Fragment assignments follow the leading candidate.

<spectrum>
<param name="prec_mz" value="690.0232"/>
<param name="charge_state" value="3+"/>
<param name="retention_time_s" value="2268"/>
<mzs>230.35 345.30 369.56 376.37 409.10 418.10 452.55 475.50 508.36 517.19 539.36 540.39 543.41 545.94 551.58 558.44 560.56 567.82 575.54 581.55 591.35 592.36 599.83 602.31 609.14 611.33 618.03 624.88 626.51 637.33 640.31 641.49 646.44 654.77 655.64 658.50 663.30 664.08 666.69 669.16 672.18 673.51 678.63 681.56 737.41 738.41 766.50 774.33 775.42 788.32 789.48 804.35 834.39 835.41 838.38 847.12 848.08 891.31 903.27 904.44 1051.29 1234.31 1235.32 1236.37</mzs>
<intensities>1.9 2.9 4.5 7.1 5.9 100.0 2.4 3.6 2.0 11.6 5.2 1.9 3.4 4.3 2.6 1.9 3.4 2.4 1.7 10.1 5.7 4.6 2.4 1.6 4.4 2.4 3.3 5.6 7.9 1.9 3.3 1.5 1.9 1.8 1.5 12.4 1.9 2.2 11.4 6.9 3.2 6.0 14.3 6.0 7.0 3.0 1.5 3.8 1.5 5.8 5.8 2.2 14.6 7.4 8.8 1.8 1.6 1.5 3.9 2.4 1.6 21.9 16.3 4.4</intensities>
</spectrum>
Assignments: [(418.10, "y5++"), (1234.31, "b9"), (1235.32, "b9 isotope"), (834.39, "y5"), (517.19, "b7++"), (666.69, "b10++"), (838.38, "b13-H2O++ or b13-NH3++"), (835.41, "y5 isotope"), (376.37, "y1"), (737.41, "y4"), (539.36, "y2"), (903.27, "b6"), (774.33, "b5"), (640.31, "y3"), (618.03, "b9++"), (738.41, "y4 isotope"), (904.44, "b6 isotope"), (540.39, "y2 isotope"), (775.42, "b5 isotope"), (641.49, "y3 isotope")]
Ranked matches:
1. [TMT6plex]-TLNSEEESDPPTYK[TMT6plex] - 0.99
Modified residues: a TMT 6/10/11-plex tag on the N-terminus and a TMT 6/10/11-plex tag on K14 | Molecular formula: C84[13C]8H144N18[15N]2O33 | Calculated monoisotopic mass: 2067.0414 Da | Precursor mass error: +3.1 ppm | Intensity explained: 58% | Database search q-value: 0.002 | Source protein: Vigilin (HDLBP, Q00341) | Location: 28-41 | Order not shown by the fragments: T1-E5, S8-D9

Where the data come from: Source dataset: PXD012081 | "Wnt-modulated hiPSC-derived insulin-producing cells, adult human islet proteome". The sample was sourced from Homo sapiens. The sample: run type: fraction series; material: hiPSC-derived pancreatic endocrine cells and adult pancreatic islets (mixed in TMT pool); extract: basic pH reversed-phase peptide fraction. Proteolytic enzyme: trypsin. Instrument used: Orbitrap Fusion. Fragmentation used: CID. The fragment scans are low resolution (about ±0.5 m/z).